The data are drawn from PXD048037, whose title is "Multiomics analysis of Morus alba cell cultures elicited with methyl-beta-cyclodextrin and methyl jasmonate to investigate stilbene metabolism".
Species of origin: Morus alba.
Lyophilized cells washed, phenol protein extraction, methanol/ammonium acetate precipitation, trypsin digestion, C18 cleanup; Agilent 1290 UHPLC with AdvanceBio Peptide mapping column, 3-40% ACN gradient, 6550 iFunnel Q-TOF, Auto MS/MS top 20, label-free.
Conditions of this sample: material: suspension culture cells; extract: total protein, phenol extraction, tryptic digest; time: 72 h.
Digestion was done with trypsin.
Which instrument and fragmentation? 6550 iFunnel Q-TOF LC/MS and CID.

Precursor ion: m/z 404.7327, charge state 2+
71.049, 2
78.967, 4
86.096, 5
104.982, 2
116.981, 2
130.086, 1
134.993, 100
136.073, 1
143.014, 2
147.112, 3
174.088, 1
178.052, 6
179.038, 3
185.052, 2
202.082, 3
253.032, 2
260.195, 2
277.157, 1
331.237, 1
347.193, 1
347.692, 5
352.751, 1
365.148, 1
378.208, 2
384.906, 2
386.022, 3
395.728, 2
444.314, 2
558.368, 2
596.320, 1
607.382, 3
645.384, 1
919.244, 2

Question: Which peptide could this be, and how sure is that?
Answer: SNYLAIK
Chance of being right: 98%

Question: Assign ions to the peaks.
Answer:
86.10,L/I immonium
130.09,y1-17
136.07,Y immonium
147.11,y1
174.09,a2
185.05,b2-17
202.08,b2
260.20,y2
331.24,y3
365.15,b3
395.73,precursor-18^2
444.31,y4
607.38,y5

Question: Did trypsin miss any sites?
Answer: No, none.

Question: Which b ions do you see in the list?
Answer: b2 and b3.

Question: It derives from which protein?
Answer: Expansin-like A1 (L484_014354, W9RTP1, Morus notabilis), residues 157 to 163.